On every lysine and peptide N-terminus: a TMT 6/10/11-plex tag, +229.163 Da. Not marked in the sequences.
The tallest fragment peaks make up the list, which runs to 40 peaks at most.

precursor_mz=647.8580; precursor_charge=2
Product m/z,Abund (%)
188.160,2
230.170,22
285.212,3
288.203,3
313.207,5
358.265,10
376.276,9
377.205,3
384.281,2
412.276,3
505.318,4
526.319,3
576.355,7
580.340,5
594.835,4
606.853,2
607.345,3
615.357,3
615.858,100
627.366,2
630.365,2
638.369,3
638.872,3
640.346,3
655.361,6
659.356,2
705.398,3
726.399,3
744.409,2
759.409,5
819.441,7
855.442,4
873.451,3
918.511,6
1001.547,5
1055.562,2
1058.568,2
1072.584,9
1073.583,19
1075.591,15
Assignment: M(+15.99)VNEAEK, fairly high
Modified residues: oxidation on M1
Formula: C49[13C]8H97N11[15N]2O18S
Monoisotopic mass: 1293.7004 Da
Mass error: +0.8 ppm
Backbone bonds with an ion: 6 of 6
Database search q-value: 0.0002
Precursor neutral mass: 1293.701 Da
Identified fragments:
230.170	cleaved tag
358.265	y1-18
376.276	y1
377.205	b1
412.276	b2-64
505.318	y2
526.319	b3-64
576.355	y3
615.858	precursor-64(2+)
655.361	b4-64
705.398	y4
726.399	b5-64
819.441	y5
855.442	b6-64
918.511	y6

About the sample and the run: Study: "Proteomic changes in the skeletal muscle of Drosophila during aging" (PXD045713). The analysed material came from Drosophila melanogaster. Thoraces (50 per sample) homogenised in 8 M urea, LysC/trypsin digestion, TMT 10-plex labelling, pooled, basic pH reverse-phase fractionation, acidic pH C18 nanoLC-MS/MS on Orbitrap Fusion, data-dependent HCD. The sample: run type: fraction series; strain: w1118; material: thorax (skeletal muscle), male; mixed conditions: age 1 week and 8 weeks; fraction: 11. Protein digestion was performed with trypsin. Setup: Orbitrap Fusion, HCD.